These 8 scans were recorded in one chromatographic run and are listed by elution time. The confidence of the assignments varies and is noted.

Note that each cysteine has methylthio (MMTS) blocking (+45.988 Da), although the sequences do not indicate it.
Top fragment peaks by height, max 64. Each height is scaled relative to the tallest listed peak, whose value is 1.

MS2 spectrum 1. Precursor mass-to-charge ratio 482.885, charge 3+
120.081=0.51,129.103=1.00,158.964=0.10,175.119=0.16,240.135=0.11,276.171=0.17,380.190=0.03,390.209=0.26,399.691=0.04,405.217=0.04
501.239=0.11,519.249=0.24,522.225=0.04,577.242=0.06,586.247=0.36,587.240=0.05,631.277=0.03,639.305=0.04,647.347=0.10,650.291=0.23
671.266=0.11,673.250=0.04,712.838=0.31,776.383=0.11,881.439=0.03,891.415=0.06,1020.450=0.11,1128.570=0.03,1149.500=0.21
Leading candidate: FKEEDEKESQR with a sodium ion in place of a proton (+21.982 Da); the site is not settled - 90%
Ions assigned:
120.081=0.51 imm(F),129.103=1.00 unknown,158.964=0.10 unknown,175.119=0.16 y1,240.135=0.11 unknown,276.171=0.17 b2,380.190=0.03 y6-NH3++,390.209=0.26 y3,399.691=0.04 unknown,405.217=0.04 unknown
501.239=0.11 y4-H2O,519.249=0.24 y4,522.225=0.04 unknown,577.242=0.06 y9-H2O++,586.247=0.36 y9++,587.240=0.05 unknown,631.277=0.03 unknown,639.305=0.04 unknown,647.347=0.10 y5,650.291=0.23 y10++
671.266=0.11 b5,673.250=0.04 unknown,712.838=0.31 unknown,776.383=0.11 y6,881.439=0.03 unknown,891.415=0.06 y7,1020.450=0.11 y8,1128.570=0.03 unknown,1149.500=0.21 unknown

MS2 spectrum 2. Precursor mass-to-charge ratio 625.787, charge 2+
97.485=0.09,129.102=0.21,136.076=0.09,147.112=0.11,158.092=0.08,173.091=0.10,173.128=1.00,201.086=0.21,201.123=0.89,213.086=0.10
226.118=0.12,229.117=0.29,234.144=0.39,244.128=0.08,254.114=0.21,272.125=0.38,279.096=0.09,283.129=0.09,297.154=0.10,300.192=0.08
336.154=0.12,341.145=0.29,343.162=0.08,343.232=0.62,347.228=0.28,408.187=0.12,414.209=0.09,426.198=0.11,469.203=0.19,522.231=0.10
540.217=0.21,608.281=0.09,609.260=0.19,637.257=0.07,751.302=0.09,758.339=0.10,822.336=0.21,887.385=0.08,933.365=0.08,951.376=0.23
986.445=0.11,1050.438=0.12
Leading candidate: SIVEANN(deam)NM(ox)NK - 85%; alternatively SIVEANNN(deam)M(ox)NK - 5%
Positional isomers that this scan does not fully resolve.
Bonds covered: 8 of 10
Protein's organism: Saccharomyces cerevisiae
Order taken from the database: S1-I2, M9-N10
Ions assigned for the leading candidate:
97.485=0.09 unknown,129.102=0.21 y1-H2O,136.076=0.09 unknown,147.112=0.11 y1,158.092=0.08 unknown,173.091=0.10 unknown,173.128=1.00 a2,201.086=0.21 unknown,201.123=0.89 b2,213.086=0.10 unknown
226.118=0.12 unknown,229.117=0.29 unknown,234.144=0.39 unknown,244.128=0.08 y2-NH3,254.114=0.21 unknown,272.125=0.38 unknown,279.096=0.09 unknown,283.129=0.09 unknown,297.154=0.10 unknown,300.192=0.08 b3
336.154=0.12 unknown,341.145=0.29 unknown,343.162=0.08 unknown,343.232=0.62 unknown,347.228=0.28 unknown,408.187=0.12 y3,414.209=0.09 unknown,426.198=0.11 unknown,469.203=0.19 unknown,522.231=0.10 y4
540.217=0.21 unknown,608.281=0.09 unknown,609.260=0.19 unknown,637.257=0.07 y5,751.302=0.09 y6,758.339=0.10 y7-CH4SO,822.336=0.21 y7,887.385=0.08 y8-CH4SO,933.365=0.08 y8-H2O,951.376=0.23 y8
986.445=0.11 y9-CH4SO,1050.438=0.12 y9

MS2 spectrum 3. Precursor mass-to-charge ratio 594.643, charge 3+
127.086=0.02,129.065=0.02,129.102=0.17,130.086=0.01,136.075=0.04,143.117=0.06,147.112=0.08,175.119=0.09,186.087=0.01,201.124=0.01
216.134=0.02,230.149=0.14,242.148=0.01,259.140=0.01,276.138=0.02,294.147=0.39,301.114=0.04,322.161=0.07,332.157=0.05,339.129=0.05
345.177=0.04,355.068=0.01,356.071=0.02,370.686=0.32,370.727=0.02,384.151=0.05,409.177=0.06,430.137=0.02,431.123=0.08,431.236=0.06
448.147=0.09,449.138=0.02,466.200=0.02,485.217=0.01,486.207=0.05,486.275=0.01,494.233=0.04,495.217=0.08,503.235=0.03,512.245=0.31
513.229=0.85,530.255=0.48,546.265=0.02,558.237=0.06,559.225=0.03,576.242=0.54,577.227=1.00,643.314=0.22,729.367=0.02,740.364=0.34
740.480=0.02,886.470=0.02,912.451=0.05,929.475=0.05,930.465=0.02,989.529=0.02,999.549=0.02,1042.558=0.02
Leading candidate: SKIQDK(carb)EGIPPDQQR - 35%; alternatively (carb)-SKIQDKEGIPPDQQR - 30%; alternatively SK(carb)IQDKEGIPPDQQR - 20%; alternatively something unlisted - 15%
Positional isomers that this scan does not fully resolve.
Ions assigned for the leading candidate:
127.086=0.02 unknown,129.065=0.02 unknown,129.102=0.17 unknown,130.086=0.01 unknown,136.075=0.04 unknown,143.117=0.06 unknown,147.112=0.08 unknown,175.119=0.09 y1,186.087=0.01 unknown,201.124=0.01 unknown
216.134=0.02 b2,230.149=0.14 unknown,242.148=0.01 unknown,259.140=0.01 unknown,276.138=0.02 unknown,294.147=0.39 unknown,301.114=0.04 unknown,322.161=0.07 y5++,332.157=0.05 unknown,339.129=0.05 unknown
345.177=0.04 unknown,355.068=0.01 unknown,356.071=0.02 unknown,370.686=0.32 y6++,370.727=0.02 unknown,384.151=0.05 unknown,409.177=0.06 unknown,430.137=0.02 unknown,431.123=0.08 unknown,431.236=0.06 y3
448.147=0.09 unknown,449.138=0.02 unknown,466.200=0.02 unknown,485.217=0.01 unknown,486.207=0.05 unknown,486.275=0.01 unknown,494.233=0.04 unknown,495.217=0.08 unknown,503.235=0.03 unknown,512.245=0.31 unknown
513.229=0.85 unknown,530.255=0.48 unknown,546.265=0.02 y4,558.237=0.06 unknown,559.225=0.03 unknown,576.242=0.54 unknown,577.227=1.00 unknown,643.314=0.22 y5,729.367=0.02 unknown,740.364=0.34 y6
740.480=0.02 unknown,886.470=0.02 unknown,912.451=0.05 b8-NH3,929.475=0.05 b8,930.465=0.02 unknown,989.529=0.02 unknown,999.549=0.02 unknown,1042.558=0.02 b9

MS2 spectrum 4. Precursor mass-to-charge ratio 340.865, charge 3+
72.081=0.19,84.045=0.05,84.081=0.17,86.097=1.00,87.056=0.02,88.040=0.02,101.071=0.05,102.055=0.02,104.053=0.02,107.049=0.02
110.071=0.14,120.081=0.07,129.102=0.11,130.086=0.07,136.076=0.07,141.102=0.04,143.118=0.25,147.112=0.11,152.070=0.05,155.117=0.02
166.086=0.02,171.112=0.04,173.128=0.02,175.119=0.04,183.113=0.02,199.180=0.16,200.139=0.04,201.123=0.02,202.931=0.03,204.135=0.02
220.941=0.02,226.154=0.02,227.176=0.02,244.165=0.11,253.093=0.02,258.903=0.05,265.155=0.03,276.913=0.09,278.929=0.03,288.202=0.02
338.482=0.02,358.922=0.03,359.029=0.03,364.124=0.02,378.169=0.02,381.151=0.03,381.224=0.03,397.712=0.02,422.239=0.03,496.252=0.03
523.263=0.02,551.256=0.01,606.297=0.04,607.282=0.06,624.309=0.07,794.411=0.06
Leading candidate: LIGLQDHPK - 99%
Bonds covered: 6 of 8
Protein's organism: Saccharomyces cerevisiae
Order taken from the database: G3-L4
Ions assigned:
72.081=0.19 unknown,84.045=0.05 imm(Q-NH3),84.081=0.17 imm(K-NH3),86.097=1.00 imm(L/I),87.056=0.02 unknown,88.040=0.02 imm(D),101.071=0.05 imm(Q),102.055=0.02 unknown,104.053=0.02 unknown,107.049=0.02 unknown
110.071=0.14 imm(H),120.081=0.07 unknown,129.102=0.11 y1-H2O,130.086=0.07 y1-NH3,136.076=0.07 unknown,141.102=0.04 unknown,143.118=0.25 IG-CO internal,147.112=0.11 y1,152.070=0.05 unknown,155.117=0.02 unknown
166.086=0.02 unknown,171.112=0.04 IG internal,173.128=0.02 unknown,175.119=0.04 unknown,183.113=0.02 unknown,199.180=0.16 a2,200.139=0.04 unknown,201.123=0.02 unknown,202.931=0.03 unknown,204.135=0.02 unknown
220.941=0.02 unknown,226.154=0.02 y2-H2O,227.176=0.02 b2,244.165=0.11 y2,253.093=0.02 DH internal,258.903=0.05 unknown,265.155=0.03 unknown,276.913=0.09 unknown,278.929=0.03 unknown,288.202=0.02 unknown
338.482=0.02 unknown,358.922=0.03 unknown,359.029=0.03 unknown,364.124=0.02 unknown,378.169=0.02 unknown,381.151=0.03 QDH internal,381.224=0.03 y3,397.712=0.02 y7++,422.239=0.03 unknown,496.252=0.03 y4
523.263=0.02 unknown,551.256=0.01 unknown,606.297=0.04 y5-H2O,607.282=0.06 y5-NH3,624.309=0.07 y5,794.411=0.06 y7

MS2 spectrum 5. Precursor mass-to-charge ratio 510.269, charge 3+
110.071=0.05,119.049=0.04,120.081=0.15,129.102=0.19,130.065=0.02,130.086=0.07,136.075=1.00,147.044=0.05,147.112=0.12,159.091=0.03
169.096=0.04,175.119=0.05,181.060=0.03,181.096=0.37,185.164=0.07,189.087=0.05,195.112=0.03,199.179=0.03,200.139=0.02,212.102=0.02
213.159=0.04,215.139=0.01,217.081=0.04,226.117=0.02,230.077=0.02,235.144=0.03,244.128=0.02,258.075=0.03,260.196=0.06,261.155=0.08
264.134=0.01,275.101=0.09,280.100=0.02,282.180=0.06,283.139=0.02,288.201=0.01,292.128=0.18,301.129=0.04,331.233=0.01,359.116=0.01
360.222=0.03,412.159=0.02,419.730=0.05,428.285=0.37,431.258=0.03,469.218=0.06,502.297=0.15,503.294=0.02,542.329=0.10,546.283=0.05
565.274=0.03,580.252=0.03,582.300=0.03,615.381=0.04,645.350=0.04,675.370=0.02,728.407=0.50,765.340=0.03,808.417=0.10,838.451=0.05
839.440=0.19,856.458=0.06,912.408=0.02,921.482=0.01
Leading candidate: AKYGSEEFIAAVNK at M+2 - 99%
Bonds covered: 8 of 13
Protein's organism: Saccharomyces cerevisiae
Order taken from the database: A1-K2, Y3-E7
Ions assigned:
110.071=0.05 unknown,119.049=0.04 unknown,120.081=0.15 imm(F),129.102=0.19 y1-H2O,130.065=0.02 unknown,130.086=0.07 y1-NH3,136.075=1.00 imm(Y),147.044=0.05 unknown,147.112=0.12 y1,159.091=0.03 unknown
169.096=0.04 unknown,175.119=0.05 unknown,181.060=0.03 unknown,181.096=0.37 unknown,185.164=0.07 unknown,189.087=0.05 unknown,195.112=0.03 unknown,199.179=0.03 unknown,200.139=0.02 b2,212.102=0.02 unknown
213.159=0.04 unknown,215.139=0.01 unknown,217.081=0.04 unknown,226.117=0.02 unknown,230.077=0.02 unknown,235.144=0.03 unknown,244.128=0.02 y2-NH3,258.075=0.03 unknown,260.196=0.06 unknown,261.155=0.08 y2
264.134=0.01 unknown,275.101=0.09 unknown,280.100=0.02 unknown,282.180=0.06 unknown,283.139=0.02 unknown,288.201=0.01 unknown,292.128=0.18 unknown,301.129=0.04 unknown,331.233=0.01 unknown,359.116=0.01 unknown
360.222=0.03 y3,412.159=0.02 unknown,419.730=0.05 unknown,428.285=0.37 unknown,431.258=0.03 y4,469.218=0.06 unknown,502.297=0.15 y5,503.294=0.02 unknown,542.329=0.10 unknown,546.283=0.05 unknown
565.274=0.03 unknown,580.252=0.03 unknown,582.300=0.03 unknown,615.381=0.04 y6,645.350=0.04 unknown,675.370=0.02 unknown,728.407=0.50 unknown,765.340=0.03 b7,808.417=0.10 unknown,838.451=0.05 unknown
839.440=0.19 unknown,856.458=0.06 unknown,912.408=0.02 b8,921.482=0.01 unknown

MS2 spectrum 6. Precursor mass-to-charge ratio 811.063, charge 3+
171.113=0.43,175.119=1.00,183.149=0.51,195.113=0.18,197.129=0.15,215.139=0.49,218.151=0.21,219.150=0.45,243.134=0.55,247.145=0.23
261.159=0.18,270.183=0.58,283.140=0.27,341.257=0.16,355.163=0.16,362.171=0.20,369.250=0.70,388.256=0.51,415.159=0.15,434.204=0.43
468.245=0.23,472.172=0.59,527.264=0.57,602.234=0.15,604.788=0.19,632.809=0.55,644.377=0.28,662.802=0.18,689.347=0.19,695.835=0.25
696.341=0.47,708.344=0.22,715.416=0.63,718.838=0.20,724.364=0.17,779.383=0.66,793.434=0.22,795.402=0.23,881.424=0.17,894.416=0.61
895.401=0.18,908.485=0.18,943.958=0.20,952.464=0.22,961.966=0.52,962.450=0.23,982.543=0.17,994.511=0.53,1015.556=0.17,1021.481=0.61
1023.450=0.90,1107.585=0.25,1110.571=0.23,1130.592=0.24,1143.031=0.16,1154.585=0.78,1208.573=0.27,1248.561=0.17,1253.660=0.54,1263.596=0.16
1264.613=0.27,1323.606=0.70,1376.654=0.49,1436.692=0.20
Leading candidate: ELFHPEQLIN(deam)GKEDAANNYAR at M+1 - 90%
Bonds covered: 11 of 20
Protein's organism: Saccharomyces cerevisiae
Order taken from the database: E1-L2, F3-H4, P5-Q7, G11-K12, A16-A20
Ions assigned:
171.113=0.43 unknown,175.119=1.00 y1,183.149=0.51 unknown,195.113=0.18 unknown,197.129=0.15 unknown,215.139=0.49 a2,218.151=0.21 unknown,219.150=0.45 unknown,243.134=0.55 b2,247.145=0.23 unknown
261.159=0.18 unknown,270.183=0.58 unknown,283.140=0.27 unknown,341.257=0.16 unknown,355.163=0.16 PEQ internal,362.171=0.20 unknown,369.250=0.70 unknown,388.256=0.51 unknown,415.159=0.15 unknown,434.204=0.43 unknown
468.245=0.23 PEQL internal,472.172=0.59 unknown,527.264=0.57 b4,602.234=0.15 unknown,604.788=0.19 y11++,632.809=0.55 unknown,644.377=0.28 unknown,662.802=0.18 unknown,689.347=0.19 unknown,695.835=0.25 unknown
696.341=0.47 unknown,708.344=0.22 y6,715.416=0.63 unknown,718.838=0.20 y13++,724.364=0.17 unknown,779.383=0.66 y7,793.434=0.22 unknown,795.402=0.23 unknown,881.424=0.17 b7,894.416=0.61 y8
895.401=0.18 unknown,908.485=0.18 unknown,943.958=0.20 y17-NH3++,952.464=0.22 y17++,961.966=0.52 unknown,962.450=0.23 unknown,982.543=0.17 unknown,994.511=0.53 b8,1015.556=0.17 unknown,1021.481=0.61 unknown
1023.450=0.90 y9,1107.585=0.25 b9,1110.571=0.23 unknown,1130.592=0.24 unknown,1143.031=0.16 unknown,1154.585=0.78 unknown,1208.573=0.27 y11,1248.561=0.17 unknown,1253.660=0.54 unknown,1263.596=0.16 unknown
1264.613=0.27 unknown,1323.606=0.70 y12,1376.654=0.49 unknown,1436.692=0.20 y13

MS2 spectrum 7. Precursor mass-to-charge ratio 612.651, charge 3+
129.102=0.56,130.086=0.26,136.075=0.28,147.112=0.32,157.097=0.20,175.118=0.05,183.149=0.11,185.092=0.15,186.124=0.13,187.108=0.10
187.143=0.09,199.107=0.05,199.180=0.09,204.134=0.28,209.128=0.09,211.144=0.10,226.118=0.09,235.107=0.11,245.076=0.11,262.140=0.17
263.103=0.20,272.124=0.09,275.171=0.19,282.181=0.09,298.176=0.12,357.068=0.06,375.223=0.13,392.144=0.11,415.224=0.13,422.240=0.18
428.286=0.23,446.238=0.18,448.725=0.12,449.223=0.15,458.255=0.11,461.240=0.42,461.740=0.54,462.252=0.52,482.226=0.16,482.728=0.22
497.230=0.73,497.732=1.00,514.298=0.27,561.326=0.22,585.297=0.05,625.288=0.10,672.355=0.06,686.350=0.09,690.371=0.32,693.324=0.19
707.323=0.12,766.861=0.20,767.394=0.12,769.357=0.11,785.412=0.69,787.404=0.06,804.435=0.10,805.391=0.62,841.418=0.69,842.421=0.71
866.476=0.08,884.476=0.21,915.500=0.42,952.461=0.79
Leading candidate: K(gg)TAVVDGVFDEVSLDK - 90%
Bonds covered: 11 of 15
Protein's organism: Saccharomyces cerevisiae
Order taken from the database: K1-A3, V5-G7
Ions assigned:
129.102=0.56 y1-H2O,130.086=0.26 y1-NH3,136.075=0.28 unknown,147.112=0.32 y1,157.097=0.20 unknown,175.118=0.05 unknown,183.149=0.11 unknown,185.092=0.15 unknown,186.124=0.13 unknown,187.108=0.10 unknown
187.143=0.09 unknown,199.107=0.05 unknown,199.180=0.09 unknown,204.134=0.28 unknown,209.128=0.09 unknown,211.144=0.10 unknown,226.118=0.09 unknown,235.107=0.11 unknown,245.076=0.11 unknown,262.140=0.17 y2
263.103=0.20 unknown,272.124=0.09 VDG internal,275.171=0.19 unknown,282.181=0.09 unknown,298.176=0.12 unknown,357.068=0.06 unknown,375.223=0.13 y3,392.144=0.11 FDE internal,415.224=0.13 b3,422.240=0.18 unknown
428.286=0.23 unknown,446.238=0.18 unknown,448.725=0.12 unknown,449.223=0.15 unknown,458.255=0.11 unknown,461.240=0.42 unknown,461.740=0.54 unknown,462.252=0.52 y4,482.226=0.16 unknown,482.728=0.22 unknown
497.230=0.73 unknown,497.732=1.00 unknown,514.298=0.27 b4,561.326=0.22 y5,585.297=0.05 unknown,625.288=0.10 unknown,672.355=0.06 y6-H2O,686.350=0.09 unknown,690.371=0.32 y6,693.324=0.19 unknown
707.323=0.12 unknown,766.861=0.20 unknown,767.394=0.12 b7-H2O,769.357=0.11 unknown,785.412=0.69 b7,787.404=0.06 unknown,804.435=0.10 unknown,805.391=0.62 y7,841.418=0.69 unknown,842.421=0.71 unknown
866.476=0.08 b8-H2O,884.476=0.21 b8,915.500=0.42 unknown,952.461=0.79 y8

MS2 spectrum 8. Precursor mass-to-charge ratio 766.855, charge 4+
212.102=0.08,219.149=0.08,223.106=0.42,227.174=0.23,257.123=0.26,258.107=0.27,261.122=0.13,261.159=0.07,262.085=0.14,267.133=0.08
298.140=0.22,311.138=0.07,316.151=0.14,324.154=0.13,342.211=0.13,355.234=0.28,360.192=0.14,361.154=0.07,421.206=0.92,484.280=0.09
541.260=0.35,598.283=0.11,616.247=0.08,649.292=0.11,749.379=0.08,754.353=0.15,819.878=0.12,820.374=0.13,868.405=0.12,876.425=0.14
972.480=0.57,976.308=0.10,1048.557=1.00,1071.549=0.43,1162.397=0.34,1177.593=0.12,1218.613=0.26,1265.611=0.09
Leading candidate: KSGSNEEHKDGQPLMLMNSAM(ox)NVQPTGF at M+1 - 50%; alternatively KSGSNEEHKDGQPLMLM(ox)NSAMNVQPTGF at M+1 - 35%; alternatively something unlisted - 15%
Positional isomers that this scan does not fully resolve.
Protein's organism: Saccharomyces cerevisiae
Ions assigned for the leading candidate:
212.102=0.08 unknown,219.149=0.08 unknown,223.106=0.42 y2,227.174=0.23 unknown,257.123=0.26 unknown,258.107=0.27 unknown,261.122=0.13 unknown,261.159=0.07 unknown,262.085=0.14 unknown,267.133=0.08 unknown
298.140=0.22 unknown,311.138=0.07 unknown,316.151=0.14 unknown,324.154=0.13 y3,342.211=0.13 unknown,355.234=0.28 unknown,360.192=0.14 b4,361.154=0.07 M(ox)NV internal,421.206=0.92 y4,484.280=0.09 unknown
541.260=0.35 unknown,598.283=0.11 unknown,616.247=0.08 unknown,649.292=0.11 b12++,749.379=0.08 unknown,754.353=0.15 b14++,819.878=0.12 b15++,820.374=0.13 b15++ 13C,868.405=0.12 unknown,876.425=0.14 b16++
972.480=0.57 unknown,976.308=0.10 unknown,1048.557=1.00 unknown,1071.549=0.43 unknown,1162.397=0.34 unknown,1177.593=0.12 unknown,1218.613=0.26 unknown,1265.611=0.09 unknown

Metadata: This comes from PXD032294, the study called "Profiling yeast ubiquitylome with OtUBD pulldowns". The sample was obtained from Saccharomyces cerevisiae. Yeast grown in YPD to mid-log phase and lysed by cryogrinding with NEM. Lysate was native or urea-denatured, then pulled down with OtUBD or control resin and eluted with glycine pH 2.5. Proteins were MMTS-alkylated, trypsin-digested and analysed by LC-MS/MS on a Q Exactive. Sample details: material: whole cell lysate, affinity pulldown eluate; medium: YPD; time: mid-exponential phase. enzyme=trypsin. MS/MS acquired on Q Exactive.